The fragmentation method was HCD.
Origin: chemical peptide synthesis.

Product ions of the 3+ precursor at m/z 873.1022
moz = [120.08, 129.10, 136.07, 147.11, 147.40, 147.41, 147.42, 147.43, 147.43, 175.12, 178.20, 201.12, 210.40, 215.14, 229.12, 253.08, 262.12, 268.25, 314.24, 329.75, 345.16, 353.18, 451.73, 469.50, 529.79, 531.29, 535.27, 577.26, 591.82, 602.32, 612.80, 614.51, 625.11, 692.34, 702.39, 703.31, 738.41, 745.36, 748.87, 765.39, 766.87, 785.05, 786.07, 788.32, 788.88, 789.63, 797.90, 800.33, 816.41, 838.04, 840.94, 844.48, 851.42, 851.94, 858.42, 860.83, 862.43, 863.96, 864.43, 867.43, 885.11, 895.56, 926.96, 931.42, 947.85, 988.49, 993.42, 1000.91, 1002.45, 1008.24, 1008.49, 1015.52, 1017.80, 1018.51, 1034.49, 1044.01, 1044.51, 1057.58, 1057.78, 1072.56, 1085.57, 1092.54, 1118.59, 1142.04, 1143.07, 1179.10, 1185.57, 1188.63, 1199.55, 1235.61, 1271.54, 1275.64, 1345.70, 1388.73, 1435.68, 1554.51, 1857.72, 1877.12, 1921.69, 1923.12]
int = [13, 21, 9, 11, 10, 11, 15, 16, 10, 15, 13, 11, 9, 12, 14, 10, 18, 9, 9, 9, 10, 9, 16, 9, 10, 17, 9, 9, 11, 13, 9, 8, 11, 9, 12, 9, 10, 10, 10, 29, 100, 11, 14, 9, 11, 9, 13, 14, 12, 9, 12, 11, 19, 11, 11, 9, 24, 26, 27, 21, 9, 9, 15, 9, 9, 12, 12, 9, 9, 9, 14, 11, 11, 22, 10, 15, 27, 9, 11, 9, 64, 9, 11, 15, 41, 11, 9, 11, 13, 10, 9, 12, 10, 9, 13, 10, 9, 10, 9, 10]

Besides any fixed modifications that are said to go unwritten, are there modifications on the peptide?
No modifications to list.

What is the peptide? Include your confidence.
FNAPIARDSLPPYSWHYAPWTK
Conf.: secure

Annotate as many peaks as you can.
147.11,y1
531.29,y4
602.32,y5
765.39,y6
451.73,y7 2+
1435.68,y11
766.87,y12 2+
1143.07,y19 2+
1235.61,y21 2+
262.12,b2
1085.57,b10
591.82,b11 2+
926.96,b16 2+
1008.49,b17 2+
1044.01,b18 2+
1092.54,b19 2+
1185.57,b20 2+
129.10,y1-H2O
1057.58,a10
867.43,prec-NH3 3+
120.08,immonium F
136.07,immonium Y
1044.51,b18 2+ M+1

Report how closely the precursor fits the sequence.
Calculated m/z 873.1044 implies an error of -2.5 ppm.

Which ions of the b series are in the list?
b2, b10, b11, b16, b17, b18, b19 and b20.